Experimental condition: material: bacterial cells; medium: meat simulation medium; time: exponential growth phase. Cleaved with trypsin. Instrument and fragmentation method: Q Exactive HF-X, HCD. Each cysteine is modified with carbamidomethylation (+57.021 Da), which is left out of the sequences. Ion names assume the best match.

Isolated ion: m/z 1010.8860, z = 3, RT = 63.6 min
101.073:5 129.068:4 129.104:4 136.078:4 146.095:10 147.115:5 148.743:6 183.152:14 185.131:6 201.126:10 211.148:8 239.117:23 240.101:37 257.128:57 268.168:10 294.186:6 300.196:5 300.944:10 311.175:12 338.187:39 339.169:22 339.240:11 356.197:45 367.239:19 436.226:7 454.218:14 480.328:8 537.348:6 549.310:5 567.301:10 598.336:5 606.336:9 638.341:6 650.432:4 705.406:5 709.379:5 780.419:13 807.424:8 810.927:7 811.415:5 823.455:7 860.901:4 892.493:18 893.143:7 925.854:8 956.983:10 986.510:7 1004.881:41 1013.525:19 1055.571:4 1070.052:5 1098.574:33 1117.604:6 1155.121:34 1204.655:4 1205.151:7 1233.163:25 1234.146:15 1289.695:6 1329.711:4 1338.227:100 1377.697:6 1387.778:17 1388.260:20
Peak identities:
* 101.073 = a1
* 129.104 = y1-18
* 136.078 = imm. Y
* 147.115 = y1
* 183.152 = internal PL-28
* 185.131 = internal AL
* 201.126 = internal VT
* 211.148 = internal PL
* 239.117 = b2-18
* 240.101 = b2-17
* 257.128 = b2
* 268.168 = internal PLG
* 294.186 = y2
* 311.175 = internal PNV
* 338.187 = b3-18
* 339.169 = b3-17
* 356.197 = b3
* 367.239 = internal VPLG
* 436.226 = b4-17
* 454.218 = y3
* 480.328 = internal PLGVI
* 537.348 = internal PLGVIG
* 549.310 = b5-17
* 567.301 = y4
* 606.336 = b6-17
* 638.341 = y5
* 705.406 = b7-17
* 709.379 = y6
* 780.419 = y7
* 810.927 = y15^2+
* 892.493 = y25^3+
* 956.983 = y17^2+
* 1004.881 = p-18^3+
* 1013.525 = y18^2+
* 1070.052 = y19^2+
* 1098.574 = y20^2+
* 1117.604 = b21-17^2+
* 1155.121 = y21^2+
* 1204.655 = y22^2+
* 1205.151 = y22^2+ isotope
* 1233.163 = y23^2+
* 1289.695 = y24^2+
* 1329.711 = y25-17^2+
* 1338.227 = y25^2+
* 1377.697 = y13
* 1387.778 = y26^2+
Peptide call: QQVPLGVIGIIYESRPNVTADAAALCFK (99%)
PTMs: only the fixed ones
Molecular formula: C136H220N36O40S
Calculated mass: 3029.6008 Da
Error: +11.7 ppm
Explained intensity: 84%
Bonds covered: 19 of 27
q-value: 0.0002
Source protein: Gamma-glutamyl phosphate reductase (proA, A0A7Z8D065)
Residues: 110-137
Measured neutral mass: 3029.636 Da